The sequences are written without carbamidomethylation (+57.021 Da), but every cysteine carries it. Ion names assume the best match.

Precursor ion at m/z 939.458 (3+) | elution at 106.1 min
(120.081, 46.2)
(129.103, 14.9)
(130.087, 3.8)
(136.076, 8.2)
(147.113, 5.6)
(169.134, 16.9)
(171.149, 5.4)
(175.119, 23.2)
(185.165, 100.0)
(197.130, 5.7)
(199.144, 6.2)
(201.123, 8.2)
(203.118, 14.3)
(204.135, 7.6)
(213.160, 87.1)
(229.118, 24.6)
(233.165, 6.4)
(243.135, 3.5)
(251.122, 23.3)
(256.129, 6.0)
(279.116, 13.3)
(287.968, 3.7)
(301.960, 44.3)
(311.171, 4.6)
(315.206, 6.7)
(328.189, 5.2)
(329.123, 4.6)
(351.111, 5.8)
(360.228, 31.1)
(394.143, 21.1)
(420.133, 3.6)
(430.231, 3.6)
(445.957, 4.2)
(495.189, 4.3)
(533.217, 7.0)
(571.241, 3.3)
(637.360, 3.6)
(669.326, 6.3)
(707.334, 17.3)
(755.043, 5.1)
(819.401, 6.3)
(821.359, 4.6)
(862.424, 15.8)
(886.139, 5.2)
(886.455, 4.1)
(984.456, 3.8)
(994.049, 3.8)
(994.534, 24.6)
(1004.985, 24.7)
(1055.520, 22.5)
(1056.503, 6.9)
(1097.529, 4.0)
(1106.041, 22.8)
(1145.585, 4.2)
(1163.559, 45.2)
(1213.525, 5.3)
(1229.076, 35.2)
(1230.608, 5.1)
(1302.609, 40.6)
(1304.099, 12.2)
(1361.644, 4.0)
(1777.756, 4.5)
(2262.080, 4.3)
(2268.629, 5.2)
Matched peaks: 175.119 -> y1; 862.424 -> y15 2+; 1004.985 -> y18 2+; 1055.520 -> y19 2+; 1106.041 -> y20 2+; 1163.559 -> y21 2+; 1229.076 -> y22 2+; 1302.609 -> y23 2+; 213.160 -> b2; 360.228 -> b3; 251.122 -> y5-H2O 2+; 1097.529 -> y20-NH3 2+; 185.165 -> a2; 279.116 -> internal FM; 394.143 -> internal FMD; 495.189 -> internal FMDT; 120.081 -> imm(F); 136.076 -> imm(Y)
Peptide candidates:
1. VIFMDTTEGVSSVIRPYWSEATGDR [0.90]
Modified residues: none | Matched intensity: 61% | Observed mass: 2815.352 Da

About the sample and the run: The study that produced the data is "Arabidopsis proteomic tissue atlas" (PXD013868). The sample was taken from Arabidopsis thaliana. The sample: strain: Columbia-0; genotype: wild type. Peptides were generated by digestion with trypsin. Instrument = Q Exactive HF; fragmentation = HCD.